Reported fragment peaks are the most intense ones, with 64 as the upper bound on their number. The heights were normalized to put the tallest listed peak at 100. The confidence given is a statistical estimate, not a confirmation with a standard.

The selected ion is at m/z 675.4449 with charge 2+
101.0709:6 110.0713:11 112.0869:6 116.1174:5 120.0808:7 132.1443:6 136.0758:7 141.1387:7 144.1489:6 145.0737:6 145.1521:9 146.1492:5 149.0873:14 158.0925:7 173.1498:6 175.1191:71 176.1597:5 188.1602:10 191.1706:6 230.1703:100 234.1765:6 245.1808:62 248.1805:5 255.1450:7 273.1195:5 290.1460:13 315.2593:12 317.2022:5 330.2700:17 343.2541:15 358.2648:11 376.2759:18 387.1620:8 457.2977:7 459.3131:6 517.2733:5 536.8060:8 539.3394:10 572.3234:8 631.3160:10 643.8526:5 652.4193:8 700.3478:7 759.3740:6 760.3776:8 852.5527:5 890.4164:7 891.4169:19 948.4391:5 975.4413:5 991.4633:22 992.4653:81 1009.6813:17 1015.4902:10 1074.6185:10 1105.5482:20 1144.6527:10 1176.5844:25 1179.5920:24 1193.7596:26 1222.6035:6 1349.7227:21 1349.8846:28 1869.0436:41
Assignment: VGLK(tmt)APGIIPR (55%)
Measured neutral mass: 1348.875 Da
Marked peaks:
175.1191: y1
652.4193: y6
852.5527: b7
158.0925: y1-NH3
255.1450: y2-NH3
1349.8846: p
112.0869: imm R-NH3
230.1703: cleaved tag

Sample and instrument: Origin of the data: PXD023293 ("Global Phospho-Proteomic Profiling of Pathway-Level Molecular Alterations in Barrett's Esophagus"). Biological source: Homo sapiens. Conditions of this sample: material: esophageal biopsy; multiplexed: Barrett's esophagus, paired adjacent normal and non-Barrett's control biopsies. The proteins had been digested by trypsin. Acquisition was done on Q Exactive HF-X. Peaks come from MaxQuant's processed lists, in which most multiply charged fragments are given as 1+.